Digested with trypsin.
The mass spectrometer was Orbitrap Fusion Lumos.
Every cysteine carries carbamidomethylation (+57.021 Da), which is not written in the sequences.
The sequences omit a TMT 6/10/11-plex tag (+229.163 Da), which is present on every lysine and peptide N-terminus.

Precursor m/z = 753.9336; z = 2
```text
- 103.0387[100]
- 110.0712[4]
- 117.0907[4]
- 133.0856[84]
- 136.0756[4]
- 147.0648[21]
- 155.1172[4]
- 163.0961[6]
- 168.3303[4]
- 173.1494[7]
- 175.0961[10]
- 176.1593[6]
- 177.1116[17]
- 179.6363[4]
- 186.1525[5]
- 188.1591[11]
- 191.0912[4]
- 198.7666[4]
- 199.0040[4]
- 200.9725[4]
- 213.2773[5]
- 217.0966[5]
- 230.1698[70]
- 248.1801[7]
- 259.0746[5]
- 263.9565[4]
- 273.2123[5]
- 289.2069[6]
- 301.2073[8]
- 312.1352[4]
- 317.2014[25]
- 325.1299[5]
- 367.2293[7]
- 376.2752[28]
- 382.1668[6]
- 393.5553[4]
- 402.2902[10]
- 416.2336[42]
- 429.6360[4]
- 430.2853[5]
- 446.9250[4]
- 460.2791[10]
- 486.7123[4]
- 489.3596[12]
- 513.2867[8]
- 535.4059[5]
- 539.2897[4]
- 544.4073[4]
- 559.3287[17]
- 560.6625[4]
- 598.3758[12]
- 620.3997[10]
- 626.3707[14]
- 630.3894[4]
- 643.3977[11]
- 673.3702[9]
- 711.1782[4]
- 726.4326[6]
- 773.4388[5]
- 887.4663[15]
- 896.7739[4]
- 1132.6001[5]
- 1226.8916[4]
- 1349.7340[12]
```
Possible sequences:
#1 SIENVDMLK, 99%
Molecular formula: C60[13C]8H117N13[15N]2O20S; Precursor error: -0.2 ppm; Backbone bonds with an ion: 7 of 8; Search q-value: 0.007; Measured neutral mass: 1505.853 Da
Assigned peaks:
```text
- 103.0387[100] n/a
- 110.0712[4] n/a
- 117.0907[4] n/a
- 133.0856[84] n/a
- 136.0756[4] n/a
- 147.0648[21] n/a
- 155.1172[4] n/a
- 163.0961[6] n/a
- 168.3303[4] n/a
- 173.1494[7] n/a
- 175.0961[10] n/a
- 176.1593[6] n/a
- 177.1116[17] n/a
- 179.6363[4] n/a
- 186.1525[5] n/a
- 188.1591[11] n/a
- 191.0912[4] n/a
- 198.7666[4] n/a
- 199.0040[4] n/a
- 200.9725[4] n/a
- 213.2773[5] n/a
- 217.0966[5] n/a
- 230.1698[70] intact tag
- 248.1801[7] n/a
- 259.0746[5] n/a
- 263.9565[4] n/a
- 273.2123[5] n/a
- 289.2069[6] a1
- 301.2073[8] n/a
- 312.1352[4] n/a
- 317.2014[25] b1
- 325.1299[5] n/a
- 367.2293[7] n/a
- 376.2752[28] y1
- 382.1668[6] n/a
- 393.5553[4] n/a
- 402.2902[10] a2
- 416.2336[42] n/a
- 429.6360[4] n/a
- 430.2853[5] b2
- 446.9250[4] n/a
- 460.2791[10] n/a
- 486.7123[4] n/a
- 489.3596[12] y2
- 513.2867[8] n/a
- 535.4059[5] n/a
- 539.2897[4] y7++
- 544.4073[4] n/a
- 559.3287[17] b3
- 560.6625[4] n/a
- 598.3758[12] n/a
- 620.3997[10] y3
- 626.3707[14] n/a
- 630.3894[4] n/a
- 643.3977[11] n/a
- 673.3702[9] b4
- 711.1782[4] n/a
- 726.4326[6] n/a
- 773.4388[5] n/a
- 887.4663[15] b6
- 896.7739[4] n/a
- 1132.6001[5] n/a
- 1226.8916[4] n/a
- 1349.7340[12] n/a
```